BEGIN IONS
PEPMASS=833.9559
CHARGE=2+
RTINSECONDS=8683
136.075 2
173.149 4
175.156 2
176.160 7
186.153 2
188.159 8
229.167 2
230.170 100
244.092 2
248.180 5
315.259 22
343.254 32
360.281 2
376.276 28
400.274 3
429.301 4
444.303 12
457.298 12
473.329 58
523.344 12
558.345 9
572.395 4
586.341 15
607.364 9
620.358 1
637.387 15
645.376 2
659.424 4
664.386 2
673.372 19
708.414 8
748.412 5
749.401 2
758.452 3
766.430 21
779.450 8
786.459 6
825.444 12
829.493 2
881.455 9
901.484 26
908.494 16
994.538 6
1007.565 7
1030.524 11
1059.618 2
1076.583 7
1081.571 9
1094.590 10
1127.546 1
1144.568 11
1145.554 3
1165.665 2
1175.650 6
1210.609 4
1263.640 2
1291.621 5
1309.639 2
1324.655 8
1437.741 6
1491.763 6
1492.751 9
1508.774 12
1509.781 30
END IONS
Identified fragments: 376.276 y1 +K[TMT6plex]; 523.344 y2 +F; 637.387 y3 +N; 766.430 y4 +E; 881.455 y5 +D; 994.538 y6 +L; 1081.571 y7 +S; 1210.609 y8 +E; 1324.655 y9 +N; 343.254 b1 +[TMT6plex]-L; 457.298 b2 +N; 586.341 b3 +E; 673.372 b4 +S; 786.459 b5 +L; 901.484 b6 +D; 1030.524 b7 +E; 1144.568 b8 +N; 620.358 y3-NH3; 748.412 y4-H2O; 749.401 y4-NH3; 1127.546 b8-NH3; 315.259 a1; 429.301 a2; 558.345 a3; 645.376 a4; 825.444 precursor-NH3^2; 244.092 internal-NE; 230.170 whole tag
Likeliest peptide: [TMT6plex]-LNESLDENFK[TMT6plex] (confidence 0.99)
Calculated mass: 1665.8979 Da
Cleavages seen: 9 of 9
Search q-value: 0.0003
Protein match: BAR/IMD domain-containing adapter protein 2-like 1 (BAIAP2L1, Q9UHR4)
Protein positions: 85-94
Residues whose order the peaks leave open: none

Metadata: Sample source (organism): Homo sapiens. Digested with trypsin. Spectra from Q Exactive, fragmentation method HCD.